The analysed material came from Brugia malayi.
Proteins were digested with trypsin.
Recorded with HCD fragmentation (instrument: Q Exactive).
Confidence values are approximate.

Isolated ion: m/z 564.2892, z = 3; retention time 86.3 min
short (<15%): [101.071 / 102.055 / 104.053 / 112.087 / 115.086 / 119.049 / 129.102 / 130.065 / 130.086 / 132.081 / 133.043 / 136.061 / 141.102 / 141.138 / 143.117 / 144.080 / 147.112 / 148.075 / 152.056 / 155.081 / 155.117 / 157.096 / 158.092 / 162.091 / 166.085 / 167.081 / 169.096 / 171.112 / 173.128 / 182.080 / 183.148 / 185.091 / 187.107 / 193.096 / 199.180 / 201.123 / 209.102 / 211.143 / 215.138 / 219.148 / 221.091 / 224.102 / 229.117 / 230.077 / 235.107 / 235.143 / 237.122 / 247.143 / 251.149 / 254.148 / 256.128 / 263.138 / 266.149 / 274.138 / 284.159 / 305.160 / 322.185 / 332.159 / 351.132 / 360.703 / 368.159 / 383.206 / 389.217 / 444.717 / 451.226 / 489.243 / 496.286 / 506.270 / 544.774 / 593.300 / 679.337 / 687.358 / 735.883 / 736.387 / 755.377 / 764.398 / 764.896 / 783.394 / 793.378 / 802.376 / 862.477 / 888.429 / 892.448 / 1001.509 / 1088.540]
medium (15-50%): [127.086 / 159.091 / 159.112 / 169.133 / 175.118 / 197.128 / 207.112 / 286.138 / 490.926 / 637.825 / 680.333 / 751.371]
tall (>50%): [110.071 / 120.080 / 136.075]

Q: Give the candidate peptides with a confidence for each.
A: YGPVSVSLHASSPSFR (very strong, 99%)

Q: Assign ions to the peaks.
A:
* 110.071 = immonium H
* 112.087 = immonium R-NH3
* 120.080 = immonium F
* 127.086 = int GP-CO
* 136.075 = immonium Y
* 155.081 = int GP
* 157.096 = int SP-CO
* 158.092 = y1-NH3
* 159.112 = int VS-CO
* 167.081 = int SP-H2O
* 169.096 = int VS-H2O
* 169.133 = int PV-CO
* 173.128 = int SL-CO
* 175.118 = y1
* 185.091 = int SP
* 187.107 = int VS
* 193.096 = a2
* 197.128 = int PV
* 201.123 = int SL
* 207.112 = int SF-CO
* 209.102 = int HA
* 221.091 = b2
* 235.107 = int SF
* 251.149 = int LH
* 254.148 = int GPV
* 256.128 = int SVS-H2O
* 266.149 = int PVS-H2O
* 274.138 = int SVS
* 284.159 = int PVS
* 305.160 = y2-NH3
* 322.185 = y2
* 332.159 = y6-NH3^2
* 444.717 = y8^2
* 489.243 = y4-NH3
* 490.926 = y14^3
* 506.270 = y4
* 544.774 = y10^2
* 593.300 = y5
* 637.825 = y12^2
* 680.333 = y6
* 687.358 = y13^2
* 735.883 = y14^2
* 736.387 = y14^2 M+1
* 751.371 = y7
* 764.398 = y15^2
* 764.896 = y15^2 M+1
* 888.429 = y8
* 1001.509 = y9
* 1088.540 = y10